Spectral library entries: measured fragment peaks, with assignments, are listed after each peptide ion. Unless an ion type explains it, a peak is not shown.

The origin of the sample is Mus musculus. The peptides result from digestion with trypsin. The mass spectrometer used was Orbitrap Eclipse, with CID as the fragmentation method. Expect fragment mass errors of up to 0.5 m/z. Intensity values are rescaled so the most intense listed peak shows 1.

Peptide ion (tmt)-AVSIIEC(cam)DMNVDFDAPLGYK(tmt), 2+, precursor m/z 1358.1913
487.3  0.10 <b3>
582.3  0.07 <b4-H2O>
596.4  0.21 <y3>
597.5  0.07 <y3 13C>
600.3  0.18 <b4>
601.5  0.06 <b4 13C>
709.4  0.07 <y4>
713.6  0.23 <b5>
714.5  0.08 <b5 13C>
806.5  0.53 <y5>
807.5  0.26 <y5 13C>
842.5  0.22 <b6>
843.6  0.10 <b6 13C>
877.4  1.00 <y6>
878.5  0.48 <y6 13C>
992.5  0.14 <y7>
993.5  0.09 <y7 13C>
1117.4  0.39 <b8>
1118.4  0.34 <b8 13C>
1139.5  0.30 <y8>
1248.5  0.14 <b9>
1249.7  0.08 <b9 13C>
1254.6  0.35 <y9>
1255.7  0.26 <y9 13C>
1461.8  0.31 <b11>
1462.8  0.19 <b11 13C>
1576.6  0.24 <b12>
1598.6  0.14 <y12>
1723.7  0.07 <b13>
1821.7  0.13 <b14-NH3>
1822.7  0.11 <b14-NH3 13C>
1838.7  0.32 <b14>
1985.7  0.08 <y15-NH3>
Estimated probability: 99%

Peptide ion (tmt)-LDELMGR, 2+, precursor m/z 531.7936
158.0  0.04 <y1-NH3>
175.2  0.05 <y1>
215.1  0.07 <y2-NH3>
315.3  0.05 <a1>
343.3  0.10 <b1>
363.2  0.04 <y3>
458.2  1.00 <b2>
459.3  0.03 <b2 13C>
476.2  0.49 <y4>
477.3  0.04 <y4 13C>
522.9  0.51 <precursor-H2O 2+>
559.2  0.08 <a3>
587.2  0.53 <b3>
605.2  0.86 <y5>
700.3  0.42 <b4>
702.3  0.03 <y6-H2O>
720.4  0.27 <y6>
831.3  0.47 <b5>
888.4  0.31 <b6>
Estimated probability: 99%

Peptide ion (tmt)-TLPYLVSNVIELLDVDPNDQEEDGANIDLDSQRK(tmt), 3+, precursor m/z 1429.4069
488.5  0.04 <y6 2+>
704.3  0.03 <b4>
723.6  0.29 <y11 2+>
747.4  0.13 <y4>
748.4  0.04 <y4 13C>
781.0  0.03 <y12 2+>
817.5  0.04 <b5>
974.3  0.17 <y15 2+>
1090.5  0.02 <y7>
1128.5  0.15 <y18-NH3 2+ or y18-H2O 2+>
1137.3  1.00 <y18 2+>
1194.6  0.05 <y19 2+>
1216.8  0.04 <b9>
1217.7  0.03 <b9 13C>
1244.0  0.07 <y20 2+>
1329.7  0.03 <b10>
1330.6  0.02 <b10 13C>
1358.1  0.02 <y22 2+>
1445.6  0.06 <y11>
1446.6  0.05 <y11 13C>
1458.8  0.03 <b11>
1459.7  0.03 <b11 13C>
1526.7  0.03 <y25-H2O 2+>
1571.7  0.04 <b12>
1572.9  0.04 <b12 13C>
1684.9  0.06 <b13>
1799.8  0.05 <b14>
1800.8  0.09 <y14-H2O>
1898.8  0.05 <b15>
1922.4  0.14 <y32 2+>
Estimated probability: 99%

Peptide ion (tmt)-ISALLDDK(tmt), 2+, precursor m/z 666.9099
315.3  0.12 <a1>
343.3  0.22 <b1>
376.3  1.00 <y1>
377.1  0.09 <y1 13C>
430.4  0.15 <b2>
483.4  0.05 <b3-H2O>
491.4  0.66 <y2>
492.3  0.05 <y2 13C>
501.4  0.25 <b3>
606.3  0.30 <y3>
614.5  0.43 <b4>
657.9  0.48 <precursor-H2O 2+>
719.5  0.34 <y4>
727.5  0.26 <b5>
832.4  0.24 <y5>
842.4  0.89 <b6>
843.5  0.09 <b6 13C>
903.5  0.18 <y6>
957.5  0.86 <b7>
958.6  0.07 <b7 13C>
990.4  0.69 <y7>
Estimated probability: 99%